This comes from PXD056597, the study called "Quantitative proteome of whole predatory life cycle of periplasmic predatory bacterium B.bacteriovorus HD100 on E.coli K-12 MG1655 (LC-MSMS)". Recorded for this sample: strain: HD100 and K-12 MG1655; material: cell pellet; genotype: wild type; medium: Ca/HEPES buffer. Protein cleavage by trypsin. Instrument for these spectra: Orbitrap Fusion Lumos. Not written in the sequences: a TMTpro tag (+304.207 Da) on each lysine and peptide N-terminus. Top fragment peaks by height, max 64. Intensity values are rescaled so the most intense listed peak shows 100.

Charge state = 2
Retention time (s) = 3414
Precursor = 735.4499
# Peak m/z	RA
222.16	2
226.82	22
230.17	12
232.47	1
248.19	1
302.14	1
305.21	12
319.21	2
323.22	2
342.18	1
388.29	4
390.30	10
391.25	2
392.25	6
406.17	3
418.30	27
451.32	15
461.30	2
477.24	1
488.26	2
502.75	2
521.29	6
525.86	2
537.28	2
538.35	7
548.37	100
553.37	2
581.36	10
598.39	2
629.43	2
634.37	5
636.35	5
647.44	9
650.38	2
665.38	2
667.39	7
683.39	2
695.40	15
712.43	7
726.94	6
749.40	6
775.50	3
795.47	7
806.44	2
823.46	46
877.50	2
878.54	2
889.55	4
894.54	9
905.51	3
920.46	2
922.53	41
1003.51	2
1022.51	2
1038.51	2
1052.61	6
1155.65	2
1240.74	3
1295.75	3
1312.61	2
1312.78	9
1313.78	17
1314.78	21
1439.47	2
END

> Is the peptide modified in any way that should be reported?
No, none to report.

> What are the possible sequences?
LYNQVPK
How sure: 0.99
Next best: n/a

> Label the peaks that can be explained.
305.21 intact tag
342.18 int(NQV)
390.30 a(1)
406.17 int(YNQ)
418.30 b(1)
451.32 y(1)
548.37 y(2)
553.37 a(2)
581.36 b(2)
629.43 y(3)-H2O
647.44 y(3)
695.40 b(3)
726.94 precursor-NH3²⁺
775.50 y(4)
795.47 a(4)
806.44 b(4)-NH3
823.46 b(4)
889.55 y(5)
894.54 a(5)
905.51 b(5)-NH3
922.53 b(5)
1052.61 y(6)

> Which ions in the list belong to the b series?
b1, b2, b3, b4 and b5.

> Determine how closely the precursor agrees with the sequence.
Referenced to the computed m/z of 735.4522, the error is -3.2 ppm.